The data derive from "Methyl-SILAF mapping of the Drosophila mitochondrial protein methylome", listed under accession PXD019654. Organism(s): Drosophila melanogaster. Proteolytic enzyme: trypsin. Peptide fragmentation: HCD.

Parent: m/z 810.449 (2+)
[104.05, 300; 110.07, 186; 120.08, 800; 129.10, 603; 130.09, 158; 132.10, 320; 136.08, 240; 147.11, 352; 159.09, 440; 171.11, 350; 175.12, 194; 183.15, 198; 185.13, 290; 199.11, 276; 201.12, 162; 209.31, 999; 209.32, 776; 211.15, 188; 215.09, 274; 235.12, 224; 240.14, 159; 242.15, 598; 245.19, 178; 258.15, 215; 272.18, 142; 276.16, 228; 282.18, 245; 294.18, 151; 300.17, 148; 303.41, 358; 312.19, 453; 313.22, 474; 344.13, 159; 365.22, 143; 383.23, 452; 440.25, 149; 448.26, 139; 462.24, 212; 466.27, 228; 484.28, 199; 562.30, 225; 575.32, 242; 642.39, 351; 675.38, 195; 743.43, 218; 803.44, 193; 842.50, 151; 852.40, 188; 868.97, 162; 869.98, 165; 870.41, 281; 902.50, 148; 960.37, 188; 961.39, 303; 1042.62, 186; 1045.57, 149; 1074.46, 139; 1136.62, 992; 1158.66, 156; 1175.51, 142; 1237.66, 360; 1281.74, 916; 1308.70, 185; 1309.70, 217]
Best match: TPLATPHVLDIWEK [99%]
Calculated mass: 1618.8719 Da
Share of listed intensity explained: 42%
Observed mass: 1618.883 Da
Order not fixed by the main ion series: T1-P2, P6-H7, L9-D10
Identified fragments: y9 = 1136.62; y1-H2O = 129.10; b3 = 312.19; b4 = 383.23; imm W = 159.09; y10 = 1237.66; y1 = 147.11; a2 = 171.11; b2 = 199.11; PLA internal = 282.18; y4 = 575.32; y2 = 276.16; b5-H2O = 466.27; PHVLD internal = 562.30; y11 M+1 = 1309.70; y2-H2O = 258.15; y3 = 462.24; b5 = 484.28; PHVLDI internal = 675.38; y6 = 803.44; imm H = 110.07; y11 = 1308.70; y1-NH3 = 130.09; b11 = 1158.66; b3-H2O = 294.18; b10 = 1045.57; y7 = 902.50; b4-H2O = 365.22